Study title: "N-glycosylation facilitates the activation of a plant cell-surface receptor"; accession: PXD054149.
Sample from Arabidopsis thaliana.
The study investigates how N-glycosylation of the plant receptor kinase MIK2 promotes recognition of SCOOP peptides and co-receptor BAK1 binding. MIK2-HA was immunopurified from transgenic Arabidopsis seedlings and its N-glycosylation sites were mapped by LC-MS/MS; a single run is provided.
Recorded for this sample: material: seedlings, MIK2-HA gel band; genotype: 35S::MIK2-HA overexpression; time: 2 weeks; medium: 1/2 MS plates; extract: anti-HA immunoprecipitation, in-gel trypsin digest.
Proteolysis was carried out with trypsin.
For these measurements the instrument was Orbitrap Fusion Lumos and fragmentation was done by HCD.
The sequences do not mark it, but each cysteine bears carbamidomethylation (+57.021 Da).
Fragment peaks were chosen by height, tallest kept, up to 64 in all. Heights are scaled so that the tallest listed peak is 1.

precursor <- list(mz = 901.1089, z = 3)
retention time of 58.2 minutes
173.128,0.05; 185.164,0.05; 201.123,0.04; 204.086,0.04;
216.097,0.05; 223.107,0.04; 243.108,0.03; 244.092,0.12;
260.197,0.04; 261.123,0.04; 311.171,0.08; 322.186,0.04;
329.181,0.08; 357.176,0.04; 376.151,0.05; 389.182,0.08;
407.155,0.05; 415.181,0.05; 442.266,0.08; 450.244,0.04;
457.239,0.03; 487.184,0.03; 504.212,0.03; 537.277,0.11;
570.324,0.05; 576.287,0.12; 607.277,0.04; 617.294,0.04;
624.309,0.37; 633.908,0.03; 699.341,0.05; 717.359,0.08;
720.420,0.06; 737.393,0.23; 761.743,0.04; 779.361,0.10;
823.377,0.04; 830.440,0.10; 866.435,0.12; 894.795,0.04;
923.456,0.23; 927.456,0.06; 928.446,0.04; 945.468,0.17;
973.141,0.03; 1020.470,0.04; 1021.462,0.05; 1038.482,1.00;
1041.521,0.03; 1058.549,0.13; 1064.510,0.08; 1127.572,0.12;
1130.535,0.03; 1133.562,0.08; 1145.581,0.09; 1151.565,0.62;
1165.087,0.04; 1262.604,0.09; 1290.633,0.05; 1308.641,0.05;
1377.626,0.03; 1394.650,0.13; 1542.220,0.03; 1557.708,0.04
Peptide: LSQLQM(ox)LDLSYNQLDGEISSQFR
ID confidence: almost certain
Could also be: nothing close
Mods: oxidation on M6; Elemental formula: C116H185N31O41S; Theoretical neutral mass: 2700.3065 Da; Precursor mass error: -0.6 ppm; Bond coverage: 19 of 22; Stretches of unproven order: L1-S2, N12-Q13, F22-R23
Fragment matches: 322.186 = y2 | 450.244 = y3 | 537.277 = y4 | 624.309 = y5 | 737.393 = y6 | 866.435 = y7 | 923.456 = y8 | 1038.482 = y9 | 1151.565 = y10 | 576.287 = y10++ | 1130.535 = y19++ | 201.123 = b2 | 329.181 = b3 | 442.266 = b4 | 570.324 = b5 | 717.359 = b6 | 830.440 = b7 | 945.468 = b8 | 1058.549 = b9 | 1145.581 = b10 | 1308.641 = b11 | 607.277 = y5-NH3 | 1020.470 = y9-H2O | 1021.462 = y9-NH3 | 1133.562 = y10-H2O | 1262.604 = y11-NH3 | 311.171 = b3-H2O | 699.341 = b6-H2O | 927.456 = b8-H2O | 928.446 = b8-NH3 | 1041.521 = b9-NH3 | 1127.572 = b10-H2O | 1290.633 = b11-H2O | 173.128 = a2 | 216.097 = internal-SQ | 243.108 = internal-NQ | 357.176 = internal-QLD | 376.151 = internal-M(ox)LD | 389.182 = internal-LQM(ox) | 415.181 = internal-LDGE | 457.239 = internal-SQLQ | 504.212 = internal-QM(ox)LD